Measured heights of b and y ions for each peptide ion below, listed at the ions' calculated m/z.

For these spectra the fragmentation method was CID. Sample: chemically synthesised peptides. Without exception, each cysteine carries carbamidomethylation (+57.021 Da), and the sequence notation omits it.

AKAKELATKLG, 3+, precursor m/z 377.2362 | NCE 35
189.1234 [138] [y2+]
200.1394 [34] [b2+]
245.1552 [69] [y5++]
301.6972 [103] [y6++]
317.2183 [69] [y3+]
321.2027 [138] [b6++]
356.7213 [103] [b7++]
366.2185 [999] [y7++]
418.2660 [413] [y4+]
465.7846 [138] [y9++]
471.2926 [172] [b9++]
489.3031 [586] [y5+]
527.8346 [34] [b10++]
528.3140 [103] [b5+]
602.3872 [138] [y6+]
813.4828 [34] [b8+]

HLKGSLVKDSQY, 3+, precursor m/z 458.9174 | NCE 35
182.0812 [262] [y1+]
251.1503 [75] [b2+]
262.1530 [12] [b5++]
310.1397 [75] [y2+]
318.6950 [75] [b6++]
368.2292 [125] [b7++]
370.1847 [12] [y6++]
379.2452 [25] [b3+]
397.1718 [37] [y3+]
426.7267 [37] [y7++]
432.2767 [125] [b8++]
436.2667 [37] [b4+]
489.7902 [100] [b9++]
498.7535 [25] [y9++]
523.2987 [37] [b5+]
533.3062 [137] [b10++]
562.8010 [62] [y10++]
597.3355 [999] [b11++]
619.3430 [62] [y11++]
636.3828 [37] [b6+]
640.2937 [112] [y5+]
735.4512 [87] [b7+]
739.3621 [75] [y6+]

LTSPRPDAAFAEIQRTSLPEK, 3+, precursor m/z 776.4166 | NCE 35
276.1554 [20] [y2+]
337.6896 [10] [y6++]
373.2082 [190] [y3+]
419.7245 [20] [b8++]
486.2922 [40] [y4+]
528.7773 [20] [b10++]
536.3115 [50] [y9++]
555.3250 [30] [b5+]
564.2958 [20] [b11++]
573.3243 [20] [y5+]
600.8328 [20] [y10++]
628.8171 [10] [b12++]
652.3777 [10] [b6+]
674.3719 [50] [y6+]
685.3591 [30] [b13++]
709.8856 [60] [y12++]
745.4041 [90] [y13++]
749.3884 [70] [b14++]
767.4046 [290] [b7+]
827.4390 [70] [b15++]
830.4730 [30] [y7+]
838.4418 [20] [b8+]
877.9628 [50] [b16++]
886.9625 [40] [y16++]
909.4789 [40] [b9+]
921.4789 [130] [b17++]
958.5316 [50] [y8+]
965.0131 [110] [y17++]
978.0209 [999] [b18++]
1013.5394 [20] [y18++]
1026.5472 [50] [b19++]
1056.5472 [50] [b10+]
1071.6157 [30] [y9+]
1091.0686 [450] [b20++]
1107.5793 [20] [y20++]
1127.5844 [20] [b11+]
1200.6583 [10] [y10+]
1256.6270 [60] [b12+]

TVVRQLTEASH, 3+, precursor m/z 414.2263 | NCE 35
201.1234 [130] [b2+]
272.6217 [20] [y5++]
314.1459 [30] [y3+]
349.2214 [50] [b6++]
393.1931 [20] [y7++]
399.7452 [70] [b7++]
443.1885 [50] [y4+]
464.2665 [10] [b8++]
471.2436 [60] [y8++]
520.7778 [999] [y9++]
544.2361 [60] [y5+]
570.3120 [30] [y10++]
584.3515 [10] [b5+]
697.4355 [10] [b6+]

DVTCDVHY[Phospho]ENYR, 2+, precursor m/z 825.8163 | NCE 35
316.1503 [30] [b3+]
338.1823 [80] [y2+]
452.2252 [140] [y3+]
476.1810 [50] [b4+]
481.1818 [80] [y6++]
530.7160 [100] [y7++]
581.2678 [200] [y4+]
588.2295 [50] [y8++]
591.2079 [130] [b5+]
600.2074 [10] [b9++]
668.2448 [260] [y9++]
690.2763 [80] [b6+]
718.7687 [999] [y10++]
738.7605 [20] [b11++]
768.3029 [360] [y11++]
961.3564 [769] [y6+]
1060.4248 [390] [y7+]
1070.3649 [130] [b8+]
1175.4518 [200] [y8+]
1199.4075 [120] [b9+]
1313.4504 [60] [b10+]
1335.4824 [50] [y9+]
1436.5300 [40] [y10+]
1476.5138 [50] [b11+]

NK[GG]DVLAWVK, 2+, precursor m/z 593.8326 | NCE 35
246.1812 [110] [y2+]
357.1881 [400] [b2+]
358.2287 [60] [y6++]
432.2605 [300] [y3+]
471.2456 [30] [b7++]
472.2150 [80] [b3+]
503.2976 [350] [y4+]
520.7798 [30] [b8++]
536.8111 [819] [y8++]
571.2834 [180] [b4+]
616.3817 [440] [y5+]
684.3675 [150] [b5+]
715.4501 [230] [y6+]
755.4046 [160] [b6+]
830.4771 [999] [y7+]
941.4839 [170] [b7+]
1040.5524 [210] [b8+]
1072.6150 [10] [y8+]

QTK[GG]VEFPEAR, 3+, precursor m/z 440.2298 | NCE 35
175.1190 [20] [y1+]
230.1135 [20] [b2+]
236.6293 [729] [y4++]
246.1561 [60] [y2+]
286.1635 [20] [b4++]
310.1635 [360] [y5++]
350.6848 [30] [b5++]
374.6848 [20] [y6++]
375.1987 [130] [y3+]
424.2191 [250] [y7++]
472.2514 [999] [y4+]
472.7455 [330] [b7++]
537.2667 [70] [b8++]
545.2880 [110] [y8++]
571.3198 [140] [b4+]
572.7853 [150] [b9++]
595.8118 [30] [y9++]
619.3198 [170] [y5+]
700.3624 [20] [b5+]
748.3624 [30] [y6+]
847.4308 [30] [y7+]

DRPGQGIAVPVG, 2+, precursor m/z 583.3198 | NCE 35
272.1605 [579] [y3+]
371.2289 [50] [y4+]
398.2090 [10] [b8++]
442.2660 [20] [y5+]
447.7432 [100] [b9++]
496.2696 [140] [b10++]
545.8038 [340] [b11++]
554.2681 [10] [b5+]
555.3501 [30] [y6+]
724.3737 [60] [b7+]
795.4108 [80] [b8+]
894.5043 [999] [y10+]

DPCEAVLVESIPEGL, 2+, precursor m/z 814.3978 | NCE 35
318.1660 [39] [y3+]
373.1176 [53] [b3+]
415.2187 [999] [y4+]
502.1602 [39] [b4+]
528.3028 [79] [y5+]
573.1973 [131] [b5+]
615.3348 [171] [y6+]
672.2657 [447] [b6+]
744.3774 [776] [y7+]
785.3498 [881] [b7+]
843.4458 [276] [y8+]
884.4182 [960] [b8+]
956.5299 [473] [y9+]
1013.4608 [342] [b9+]
1055.5983 [92] [y10+]
1100.4928 [105] [b10+]
1126.6354 [53] [y11+]
1213.5769 [565] [b11+]
1255.6780 [250] [y12+]
1310.6296 [26] [b12+]
1496.6937 [13] [b14+]